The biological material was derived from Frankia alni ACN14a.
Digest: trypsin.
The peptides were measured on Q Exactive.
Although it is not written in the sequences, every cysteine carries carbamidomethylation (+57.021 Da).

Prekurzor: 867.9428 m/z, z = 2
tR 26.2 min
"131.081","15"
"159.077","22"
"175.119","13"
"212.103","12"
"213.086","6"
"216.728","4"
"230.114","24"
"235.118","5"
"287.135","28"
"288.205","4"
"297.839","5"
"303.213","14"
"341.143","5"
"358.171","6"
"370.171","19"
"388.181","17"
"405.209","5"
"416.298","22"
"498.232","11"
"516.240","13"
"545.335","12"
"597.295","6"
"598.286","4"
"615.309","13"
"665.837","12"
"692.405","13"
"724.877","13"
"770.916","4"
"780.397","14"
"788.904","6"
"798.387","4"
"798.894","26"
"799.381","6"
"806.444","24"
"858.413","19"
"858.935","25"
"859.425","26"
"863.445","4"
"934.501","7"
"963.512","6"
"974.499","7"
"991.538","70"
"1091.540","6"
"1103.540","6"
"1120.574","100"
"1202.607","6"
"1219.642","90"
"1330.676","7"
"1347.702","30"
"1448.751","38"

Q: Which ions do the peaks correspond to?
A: 303.213 is y2 +RK, 416.298 is y3 +I, 545.335 is y4 +E, 692.405 is y5 +F, 806.444 is y6 +N, 934.501 is y7 +Q, 991.538 is y8 +G, 1120.574 is y9 +E, 1219.642 is y10 +V, 1347.702 is y11 +Q, 1448.751 is y12 +T, 724.877 is y12^2, 788.904 is y13^2 +Q, 159.077 is b2 +SA, 287.135 is b3 +Q, 388.181 is b4 +T, 516.240 is b5 +Q, 615.309 is b6 +V, 974.499 is y8-NH3, 1103.540 is y9-NH3, 1202.607 is y10-NH3, 1330.676 is y11-NH3, 665.837 is y11-NH3^2, 780.397 is y13-NH3^2, 370.171 is b4-H2O, 498.232 is b5-H2O, 597.295 is b6-H2O, 598.286 is b6-NH3, 131.081 is a2, 858.935 is p-H2O^2, 859.425 is p-NH3^2, 212.103 is int QT-H2O, 230.114 is int QT, 358.171 is int QTQ

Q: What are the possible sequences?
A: SAQTQVEGQNFEIRK (prob. 99%)

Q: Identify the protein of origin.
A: Protein translocase subunit SecA (secA, Q0RR55), residues 624 to 638.